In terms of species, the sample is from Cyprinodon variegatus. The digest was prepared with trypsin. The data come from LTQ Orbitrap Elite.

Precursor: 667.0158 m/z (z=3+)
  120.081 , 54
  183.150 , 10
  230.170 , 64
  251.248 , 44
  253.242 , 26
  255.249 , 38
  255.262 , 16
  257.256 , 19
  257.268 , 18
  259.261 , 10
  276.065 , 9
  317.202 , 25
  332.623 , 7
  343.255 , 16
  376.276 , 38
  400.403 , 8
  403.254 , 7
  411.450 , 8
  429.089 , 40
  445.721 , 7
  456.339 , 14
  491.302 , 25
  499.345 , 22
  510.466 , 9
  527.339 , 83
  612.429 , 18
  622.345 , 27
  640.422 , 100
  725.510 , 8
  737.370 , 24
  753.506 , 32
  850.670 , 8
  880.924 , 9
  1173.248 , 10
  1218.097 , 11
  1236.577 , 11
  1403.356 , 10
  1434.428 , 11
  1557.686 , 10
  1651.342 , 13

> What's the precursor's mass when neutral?
1998.026 Da, where the mass equals 3 times (m/z − 1.00728).

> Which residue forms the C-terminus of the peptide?
K, that is, lysine.

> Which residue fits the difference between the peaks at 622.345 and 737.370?
Spacing 115.025 -> aspartate (D), residue mass 115.027.

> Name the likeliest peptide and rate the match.
[TMT6plex]-SPLIIFSDC[Carbamidomethyl]DMDK[TMT6plex] - confident, 99%

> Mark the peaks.
640.422 -> b4 | 527.339 -> b3 | 230.170 -> intact tag | 120.081 -> immonium F | 376.276 -> y1 | 753.506 -> b5 | 622.345 -> y3 | 317.202 -> b1 | 491.302 -> y2 | 737.370 -> y4 | 499.345 -> a3 | 612.429 -> a4 | 276.065 -> int. DC[Carbamidomethyl] | 725.510 -> a5

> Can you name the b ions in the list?
b1, b3, b4 and b5.

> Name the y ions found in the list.
y1, y2, y3 and y4.